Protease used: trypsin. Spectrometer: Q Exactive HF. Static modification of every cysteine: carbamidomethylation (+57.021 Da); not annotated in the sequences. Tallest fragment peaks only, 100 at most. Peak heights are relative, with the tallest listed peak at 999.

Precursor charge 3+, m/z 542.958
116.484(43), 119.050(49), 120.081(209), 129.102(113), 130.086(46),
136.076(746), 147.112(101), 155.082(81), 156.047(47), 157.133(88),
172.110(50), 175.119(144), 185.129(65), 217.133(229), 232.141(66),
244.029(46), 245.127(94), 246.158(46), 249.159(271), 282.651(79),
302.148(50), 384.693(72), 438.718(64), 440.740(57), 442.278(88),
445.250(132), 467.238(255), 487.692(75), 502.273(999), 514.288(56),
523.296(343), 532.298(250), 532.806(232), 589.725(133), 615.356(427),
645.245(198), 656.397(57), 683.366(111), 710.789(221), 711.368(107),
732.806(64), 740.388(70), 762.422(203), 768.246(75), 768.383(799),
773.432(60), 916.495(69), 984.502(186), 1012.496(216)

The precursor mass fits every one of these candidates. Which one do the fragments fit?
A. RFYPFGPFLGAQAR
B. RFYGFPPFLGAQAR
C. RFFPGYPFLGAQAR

A, that is, RFYPFGPFLGAQAR. Number of matched b and y ions: 14 for A, 10 for B and 9 for C.

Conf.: confident
Peak identities: 175.119 y(1) +R, 246.158 y(2) +A, 445.250 y(4) +AQ, 502.273 y(5) +G, 615.356 y(6) +L, 762.422 y(7) +F, 916.495 y(9) +GP, 532.298 y(10)++ +F, 467.238 b(3) +RFY, 282.651 b(4)++ +P, 711.368 b(5) +F, 768.383 b(6) +G, 384.693 b(6)++, 1012.496 b(8) +PF, 683.366 a(5), 740.388 a(6), 984.502 a(8), 155.082 int. GP, 217.133 int. PF-CO, 245.127 int. PF, 302.148 int. PFG, 120.081 imm. F, 136.076 imm. Y